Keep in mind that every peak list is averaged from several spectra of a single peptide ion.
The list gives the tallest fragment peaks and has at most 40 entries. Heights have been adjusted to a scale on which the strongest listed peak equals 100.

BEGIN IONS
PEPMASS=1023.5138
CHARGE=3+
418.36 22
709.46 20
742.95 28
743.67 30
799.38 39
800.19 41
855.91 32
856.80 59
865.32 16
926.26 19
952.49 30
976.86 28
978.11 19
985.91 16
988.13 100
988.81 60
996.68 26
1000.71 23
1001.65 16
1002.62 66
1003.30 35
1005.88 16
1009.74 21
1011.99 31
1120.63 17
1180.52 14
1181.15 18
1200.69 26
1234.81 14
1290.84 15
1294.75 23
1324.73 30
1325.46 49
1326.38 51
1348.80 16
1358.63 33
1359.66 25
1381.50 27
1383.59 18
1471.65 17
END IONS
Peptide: [+304.2054]-LANPTFGDLNHLISATM[+15.9949]SGVTC[+57.0215]C[+57.0215]LR
Match probability: 99%
Molecular formula: C123[13C]7H214N37[15N]O41S3
Annotated peaks:
- 709.46: y5
- 865.32: y7
- 952.49: y8
- 1200.69: y10
- 1358.63: y12
- 1471.65: y13
- 1290.84: y23 2+
- 1326.38: y24 2+
- 418.36: b1
- 1120.63: b8
- 742.95: b11 2+
- 799.38: b12 2+
- 855.91: b13 2+
- 985.91: b16 2+
- 1180.52: b20 2+
- 926.26: b15-H2O 2+
- 976.86: b16-H2O 2+
- 1359.66: y12 isotope

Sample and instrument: The sample was sourced from Arabidopsis thaliana. Acquired with CID fragmentation. Fragment tolerance: 0.5 m/z.